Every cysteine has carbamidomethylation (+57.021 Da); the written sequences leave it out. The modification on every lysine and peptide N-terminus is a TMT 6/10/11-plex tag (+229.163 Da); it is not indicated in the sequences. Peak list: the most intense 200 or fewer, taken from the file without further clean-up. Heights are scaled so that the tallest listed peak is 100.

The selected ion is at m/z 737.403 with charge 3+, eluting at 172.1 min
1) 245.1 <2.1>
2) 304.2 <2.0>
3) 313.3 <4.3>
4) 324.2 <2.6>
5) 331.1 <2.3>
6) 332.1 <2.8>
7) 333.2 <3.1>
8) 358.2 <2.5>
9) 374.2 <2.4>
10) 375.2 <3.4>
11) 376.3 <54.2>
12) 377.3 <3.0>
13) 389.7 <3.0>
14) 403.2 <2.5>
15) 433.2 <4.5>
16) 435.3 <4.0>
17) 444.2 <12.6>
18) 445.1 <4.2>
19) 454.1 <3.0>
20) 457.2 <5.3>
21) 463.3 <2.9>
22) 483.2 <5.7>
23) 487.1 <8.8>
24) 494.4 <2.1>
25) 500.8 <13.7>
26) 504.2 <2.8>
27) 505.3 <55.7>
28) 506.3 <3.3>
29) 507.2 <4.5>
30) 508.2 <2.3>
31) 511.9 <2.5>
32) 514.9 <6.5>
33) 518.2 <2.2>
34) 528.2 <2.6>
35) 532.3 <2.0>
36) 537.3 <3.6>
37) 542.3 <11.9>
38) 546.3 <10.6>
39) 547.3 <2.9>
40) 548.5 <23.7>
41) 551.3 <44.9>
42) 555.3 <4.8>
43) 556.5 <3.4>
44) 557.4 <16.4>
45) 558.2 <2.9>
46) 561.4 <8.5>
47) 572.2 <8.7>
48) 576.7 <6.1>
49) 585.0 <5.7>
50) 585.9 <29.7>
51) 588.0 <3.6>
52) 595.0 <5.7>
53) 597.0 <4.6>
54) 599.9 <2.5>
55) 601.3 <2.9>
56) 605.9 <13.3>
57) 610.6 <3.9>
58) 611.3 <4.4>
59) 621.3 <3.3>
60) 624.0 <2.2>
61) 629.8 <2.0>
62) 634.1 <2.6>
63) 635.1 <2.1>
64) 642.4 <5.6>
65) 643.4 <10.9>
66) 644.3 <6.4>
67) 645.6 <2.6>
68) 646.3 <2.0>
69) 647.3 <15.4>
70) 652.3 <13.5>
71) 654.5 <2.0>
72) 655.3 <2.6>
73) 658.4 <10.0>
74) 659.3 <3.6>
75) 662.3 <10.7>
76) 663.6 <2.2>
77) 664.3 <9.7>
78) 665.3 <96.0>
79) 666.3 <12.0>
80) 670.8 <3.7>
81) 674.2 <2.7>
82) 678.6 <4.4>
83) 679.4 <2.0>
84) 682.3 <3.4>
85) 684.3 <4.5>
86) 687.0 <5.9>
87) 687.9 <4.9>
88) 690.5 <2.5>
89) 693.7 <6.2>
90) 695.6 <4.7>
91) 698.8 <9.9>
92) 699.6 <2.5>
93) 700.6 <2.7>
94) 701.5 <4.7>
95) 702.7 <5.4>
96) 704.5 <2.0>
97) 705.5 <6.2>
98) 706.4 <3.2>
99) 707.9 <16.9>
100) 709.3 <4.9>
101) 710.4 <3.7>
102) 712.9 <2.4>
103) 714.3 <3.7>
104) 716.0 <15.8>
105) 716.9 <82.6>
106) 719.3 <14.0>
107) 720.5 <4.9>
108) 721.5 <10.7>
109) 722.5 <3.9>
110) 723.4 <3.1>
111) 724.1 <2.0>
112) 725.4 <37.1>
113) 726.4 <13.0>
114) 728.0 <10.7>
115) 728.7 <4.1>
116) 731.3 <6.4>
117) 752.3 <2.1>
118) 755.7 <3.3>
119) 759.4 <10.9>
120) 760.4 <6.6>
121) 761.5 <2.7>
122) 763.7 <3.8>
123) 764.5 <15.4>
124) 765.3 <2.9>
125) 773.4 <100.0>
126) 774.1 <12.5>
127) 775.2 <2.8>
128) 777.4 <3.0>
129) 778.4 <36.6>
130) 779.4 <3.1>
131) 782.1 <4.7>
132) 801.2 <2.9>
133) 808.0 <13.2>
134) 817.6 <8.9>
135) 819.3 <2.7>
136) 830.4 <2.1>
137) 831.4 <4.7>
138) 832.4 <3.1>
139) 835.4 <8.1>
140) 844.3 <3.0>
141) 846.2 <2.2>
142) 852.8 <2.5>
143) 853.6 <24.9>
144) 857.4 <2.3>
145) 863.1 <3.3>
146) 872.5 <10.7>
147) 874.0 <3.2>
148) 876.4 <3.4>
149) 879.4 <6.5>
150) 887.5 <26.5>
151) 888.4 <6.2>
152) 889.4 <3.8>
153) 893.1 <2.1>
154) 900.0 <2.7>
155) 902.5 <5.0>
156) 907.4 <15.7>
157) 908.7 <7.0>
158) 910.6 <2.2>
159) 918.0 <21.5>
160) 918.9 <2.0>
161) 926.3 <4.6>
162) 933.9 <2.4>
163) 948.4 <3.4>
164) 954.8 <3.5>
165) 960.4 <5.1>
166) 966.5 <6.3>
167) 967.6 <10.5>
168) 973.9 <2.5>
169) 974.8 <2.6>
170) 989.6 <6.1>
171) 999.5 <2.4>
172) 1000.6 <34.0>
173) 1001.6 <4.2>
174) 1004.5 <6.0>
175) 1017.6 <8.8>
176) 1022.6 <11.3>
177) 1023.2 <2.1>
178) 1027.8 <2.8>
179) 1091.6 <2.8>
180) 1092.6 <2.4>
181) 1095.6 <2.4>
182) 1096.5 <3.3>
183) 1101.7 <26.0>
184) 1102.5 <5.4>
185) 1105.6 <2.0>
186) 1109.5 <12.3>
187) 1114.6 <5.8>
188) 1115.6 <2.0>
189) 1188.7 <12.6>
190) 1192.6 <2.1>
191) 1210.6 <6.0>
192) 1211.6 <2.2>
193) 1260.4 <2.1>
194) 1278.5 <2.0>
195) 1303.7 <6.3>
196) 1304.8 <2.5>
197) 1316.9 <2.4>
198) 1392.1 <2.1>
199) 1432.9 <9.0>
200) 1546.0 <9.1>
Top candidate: TILTTQLTSDELCEK
Estimated confidence: 0.99
Mods: only the fixed ones; Formula: C89[13C]8H166N20[15N]2O33S; Calculated monoisotopic mass: 2209.1917 Da; From protein: Metaxin 2 (Mtx2, Q5U1Z9); Residues: 221-235; Species: Rattus norvegicus; Specificity: one end was not made by the enzyme
Matched peaks: 376.3 = y1, 505.3 = y2, 665.3 = y3, 778.4 = y4, 907.4 = y5, 1022.6 = y6, 1109.5 = y7, 1210.6 = y8, 605.9 = y8^2, 662.3 = y9^2, 331.1 = b1, 444.2 = b2, 557.4 = b3, 658.4 = b4, 759.4 = b5, 887.5 = b6, 1000.6 = b7, 500.8 = b7^2, 1101.7 = b8, 551.3 = b8^2, 1188.7 = b9, 1303.7 = b10, 652.3 = b10^2, 716.9 = b11^2, 773.4 = b12^2, 853.6 = b13^2, 918.0 = b14^2, 647.3 = y3-18, 1004.5 = y6-18, 546.3 = y7-18^2, 542.3 = b8-18^2, 585.9 = b9-18^2, 643.4 = b10-18^2, 707.9 = b11-18^2, 764.5 = b12-18^2, 377.3 = y1+i, 445.1 = b2+i, 506.3 = y2+i, 558.2 = b3+i, 659.3 = b4+i, 666.3 = y3+i, 779.4 = y4+i, 888.4 = b6+i, 1001.6 = b7+i, 1102.5 = b8+i, 1211.6 = y8+i, 1304.8 = b10+i

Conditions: Derived from Rattus norvegicus. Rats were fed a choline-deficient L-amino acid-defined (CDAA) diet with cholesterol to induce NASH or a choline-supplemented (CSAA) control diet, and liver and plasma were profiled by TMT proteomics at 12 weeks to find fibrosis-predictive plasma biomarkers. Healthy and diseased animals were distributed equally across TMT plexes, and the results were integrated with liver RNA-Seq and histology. The sample: strain: Han Wistar (RjHan:WI); time: 12 weeks on diet; diet: CDAA and CSAA animals mixed in one TMT plex. The protease used was trypsin. Spectra were acquired by CID fragmentation; the instrument was Orbitrap Fusion Lumos. Low-resolution MS/MS; allow 0.5 m/z on fragment masses.